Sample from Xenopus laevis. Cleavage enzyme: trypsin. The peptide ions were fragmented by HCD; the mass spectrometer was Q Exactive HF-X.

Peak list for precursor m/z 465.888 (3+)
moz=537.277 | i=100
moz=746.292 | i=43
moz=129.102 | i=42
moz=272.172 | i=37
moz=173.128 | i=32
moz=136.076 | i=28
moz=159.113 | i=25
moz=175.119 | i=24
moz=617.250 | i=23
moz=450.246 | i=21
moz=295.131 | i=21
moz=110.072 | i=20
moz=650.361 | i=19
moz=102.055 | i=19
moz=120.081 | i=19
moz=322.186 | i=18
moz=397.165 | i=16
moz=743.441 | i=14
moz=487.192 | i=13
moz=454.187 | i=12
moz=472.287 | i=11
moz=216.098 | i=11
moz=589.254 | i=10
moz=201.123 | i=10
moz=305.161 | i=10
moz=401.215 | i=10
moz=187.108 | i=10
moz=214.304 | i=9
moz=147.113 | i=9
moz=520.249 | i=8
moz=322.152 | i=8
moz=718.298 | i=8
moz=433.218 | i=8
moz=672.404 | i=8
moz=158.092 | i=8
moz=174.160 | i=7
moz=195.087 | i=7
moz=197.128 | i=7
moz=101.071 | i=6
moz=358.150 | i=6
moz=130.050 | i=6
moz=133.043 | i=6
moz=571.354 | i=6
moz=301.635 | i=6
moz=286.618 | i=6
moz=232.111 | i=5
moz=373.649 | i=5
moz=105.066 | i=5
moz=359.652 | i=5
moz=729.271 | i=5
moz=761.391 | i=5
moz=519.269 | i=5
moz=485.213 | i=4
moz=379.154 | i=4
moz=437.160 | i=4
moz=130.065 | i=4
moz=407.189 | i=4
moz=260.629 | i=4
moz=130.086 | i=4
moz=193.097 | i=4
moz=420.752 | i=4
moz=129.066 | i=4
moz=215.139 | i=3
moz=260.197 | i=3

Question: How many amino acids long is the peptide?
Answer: It has 11 residues.

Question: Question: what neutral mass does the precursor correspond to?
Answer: Applying (m/z − 1.00728) × 3 yields 1394.642 Da.

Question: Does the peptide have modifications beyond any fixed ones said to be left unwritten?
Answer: Yes, namely carbamidomethylation on C1.

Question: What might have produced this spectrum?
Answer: C(cam)VHGYEISQFR
Reliability: very strong, 99%

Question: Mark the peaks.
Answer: 101.07 immonium Q, 102.06 immonium E, 110.07 immonium H, 120.08 immonium F, 133.04 a(1)+, 136.08 immonium Y, 158.09 y(1)-NH3+, 173.13 internal-IS-CO, 175.12 y(1)+, 195.09 internal-HG, 201.12 internal-IS, 216.10 internal-SQ, 232.11 a(2)+, 260.63 y(4)-NH3++, 305.16 y(2)-NH3+, 322.19 y(2)+, 358.15 internal-HGY, 373.65 b(6)++, 379.15 b(3)-H2O+, 397.17 b(3)+, 433.22 y(3)-NH3+, 450.25 y(3)+, 454.19 b(4)+, 487.19 internal-HGYE, 519.27 y(4)-H2O+, 520.25 y(4)-NH3+, 537.28 y(4)+, 589.25 a(5)+, 617.25 b(5)+, 650.36 y(5)+, 718.30 a(6)+, 746.29 b(6)+, 761.39 y(6)-H2O+

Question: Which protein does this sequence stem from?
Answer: Sushi domain-containing protein (XELAEV_18040625mg, A0A974C9T9), residues 184 to 194.

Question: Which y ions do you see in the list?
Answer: y1, y2, y3, y4 and y5.

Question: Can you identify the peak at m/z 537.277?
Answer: At m/z 537.277 the ion is y(4)+, which denotes the last 4 residues (SQFR), charge 1+.

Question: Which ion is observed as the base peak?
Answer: m/z 537.277 is identified as y(4)+, representing the last 4 residues (SQFR), charge 1+.